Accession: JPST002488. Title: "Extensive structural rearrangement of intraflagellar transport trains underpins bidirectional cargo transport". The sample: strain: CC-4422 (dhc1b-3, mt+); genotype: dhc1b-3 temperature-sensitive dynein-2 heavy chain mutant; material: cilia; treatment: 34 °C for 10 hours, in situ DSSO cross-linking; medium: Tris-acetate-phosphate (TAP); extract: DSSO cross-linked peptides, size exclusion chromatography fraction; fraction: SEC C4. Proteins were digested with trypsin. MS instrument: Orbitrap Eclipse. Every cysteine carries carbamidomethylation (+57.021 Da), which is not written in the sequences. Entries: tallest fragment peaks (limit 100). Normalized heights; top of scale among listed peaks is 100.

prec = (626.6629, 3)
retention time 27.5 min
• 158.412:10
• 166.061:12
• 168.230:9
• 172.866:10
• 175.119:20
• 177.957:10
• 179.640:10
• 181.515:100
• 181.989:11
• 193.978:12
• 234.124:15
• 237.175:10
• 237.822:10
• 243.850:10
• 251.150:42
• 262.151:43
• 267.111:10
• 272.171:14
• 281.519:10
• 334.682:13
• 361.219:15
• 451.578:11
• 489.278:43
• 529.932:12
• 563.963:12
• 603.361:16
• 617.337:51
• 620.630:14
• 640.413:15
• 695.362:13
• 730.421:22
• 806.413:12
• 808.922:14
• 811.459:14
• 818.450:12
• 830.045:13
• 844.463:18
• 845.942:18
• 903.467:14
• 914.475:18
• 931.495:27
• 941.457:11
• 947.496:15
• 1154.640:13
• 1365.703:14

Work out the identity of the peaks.
175.119 -> y1 +R, 262.151 -> y2 +S, 361.219 -> y3 +V, 489.278 -> y4 +Q, 617.337 -> y5 +Q, 730.421 -> y6 +L, 844.463 -> y7 +N, 931.495 -> y8 +S, 251.150 -> b2 +IH, 603.361 -> b6, 818.450 -> b9 +TGG, 947.496 -> b10 +E, 695.362 -> b14++, 808.922 -> b16++ +QV, 914.475 -> y8-NH3

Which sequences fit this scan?
IHPAALTGGESNLQQVSR (secure)

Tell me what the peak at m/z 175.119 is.
For m/z 175.119, the assignment is y1: the last residue (R), charge 1+.

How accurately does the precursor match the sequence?
Theoretical m/z = 626.6658, thus error = -4.6 ppm.